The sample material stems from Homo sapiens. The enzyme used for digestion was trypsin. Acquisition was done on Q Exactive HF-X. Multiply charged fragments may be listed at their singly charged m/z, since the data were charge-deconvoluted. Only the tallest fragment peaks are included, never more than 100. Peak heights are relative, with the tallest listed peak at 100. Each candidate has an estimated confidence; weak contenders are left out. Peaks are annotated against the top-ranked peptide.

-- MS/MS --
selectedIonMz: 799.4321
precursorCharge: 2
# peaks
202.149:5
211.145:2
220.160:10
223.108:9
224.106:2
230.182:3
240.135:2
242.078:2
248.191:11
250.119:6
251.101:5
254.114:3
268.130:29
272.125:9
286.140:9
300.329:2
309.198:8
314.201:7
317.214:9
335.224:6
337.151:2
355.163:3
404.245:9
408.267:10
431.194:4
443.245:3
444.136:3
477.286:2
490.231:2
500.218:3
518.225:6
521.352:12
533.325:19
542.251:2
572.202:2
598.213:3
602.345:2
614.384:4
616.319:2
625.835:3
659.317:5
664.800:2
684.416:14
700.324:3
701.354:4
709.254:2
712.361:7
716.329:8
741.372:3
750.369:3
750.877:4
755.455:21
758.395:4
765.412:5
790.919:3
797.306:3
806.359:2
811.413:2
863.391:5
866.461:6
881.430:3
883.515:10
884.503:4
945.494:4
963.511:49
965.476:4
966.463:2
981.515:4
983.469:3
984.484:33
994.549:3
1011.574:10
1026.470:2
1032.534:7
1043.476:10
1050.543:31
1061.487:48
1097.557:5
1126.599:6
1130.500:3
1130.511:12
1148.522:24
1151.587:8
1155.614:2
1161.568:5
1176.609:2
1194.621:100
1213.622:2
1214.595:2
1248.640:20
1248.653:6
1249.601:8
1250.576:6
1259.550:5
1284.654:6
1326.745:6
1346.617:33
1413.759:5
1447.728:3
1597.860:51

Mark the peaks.
314.201: y2 +YK[+4.0251]
443.245: y3 +E
659.317: y5 +TD
758.395: y6 +V
984.484: y8 +PE
1097.557: y9 +L
1194.621: y10 +P
1326.745: y11 +K[+4.0251]
1413.759: y12 +S
272.125: b3 +SPS
404.245: b4 +K[+4.0251]
614.384: b6 +PL
1155.614: b11
1284.654: b12 +E
1447.728: b13 +Y
741.372: y6-NH3
966.463: y8-H2O
1176.609: y10-H2O
254.114: b3-H2O
790.919: parent-NH3(2+)
1597.860: parent
317.214: internal PSK[+4.0251]
542.251: internal PEVTD

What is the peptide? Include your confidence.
{"SPSK[+4.0251]PLPEVTDEYK[+4.0251]": "firm, 99%"}